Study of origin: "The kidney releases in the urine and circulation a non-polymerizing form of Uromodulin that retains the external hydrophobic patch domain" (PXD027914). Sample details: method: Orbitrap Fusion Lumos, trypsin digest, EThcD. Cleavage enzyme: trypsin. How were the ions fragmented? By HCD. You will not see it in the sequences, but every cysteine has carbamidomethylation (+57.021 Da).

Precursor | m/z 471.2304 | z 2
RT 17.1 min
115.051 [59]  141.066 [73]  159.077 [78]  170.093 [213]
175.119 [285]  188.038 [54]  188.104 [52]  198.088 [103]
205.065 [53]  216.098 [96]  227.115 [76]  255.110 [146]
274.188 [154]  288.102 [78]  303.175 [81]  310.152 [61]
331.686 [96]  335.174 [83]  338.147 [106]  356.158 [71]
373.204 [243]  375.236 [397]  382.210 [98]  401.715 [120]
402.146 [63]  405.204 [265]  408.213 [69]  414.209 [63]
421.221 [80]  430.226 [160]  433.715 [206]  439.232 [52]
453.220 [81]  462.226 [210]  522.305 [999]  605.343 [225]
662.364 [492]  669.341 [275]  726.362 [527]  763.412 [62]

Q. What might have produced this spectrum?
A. GGTGM[Oxidation]FTVR 99%

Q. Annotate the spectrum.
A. b2 = 115.051, internal GT-H2O = 141.066, internal GT = 159.077, y1 = 175.119, a3 = 188.104, b3-H2O = 198.088, internal GM[Oxidation] = 205.065, b3 = 216.098, b4-H2O = 255.110, y2 = 274.188, y5-CH4SO²⁺ = 303.175, y5²⁺ = 335.174, b5-CH4SO = 356.158, y3 = 375.236, y7-CH4SO²⁺ = 382.210, b5-H2O = 402.146, y7-H2O²⁺ = 405.204, y7²⁺ = 414.209, y8-H2O²⁺ = 433.715, parent-CH4SO²⁺ = 439.232, parent-H2O²⁺ = 462.226, y4 = 522.305, y5-CH4SO = 605.343, y6-CH4SO = 662.364, y5 = 669.341, y6 = 726.362, y7-CH4SO = 763.412

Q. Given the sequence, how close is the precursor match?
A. We calculate m/z 471.2291, so the error is +2.8 ppm.

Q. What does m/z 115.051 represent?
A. m/z 115.051 is due to b2, that is, the first 2 residues (GG), charge 1+.

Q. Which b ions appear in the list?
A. b2 and b3.

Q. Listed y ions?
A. y1, y2, y3, y4, y5, y6 and y7.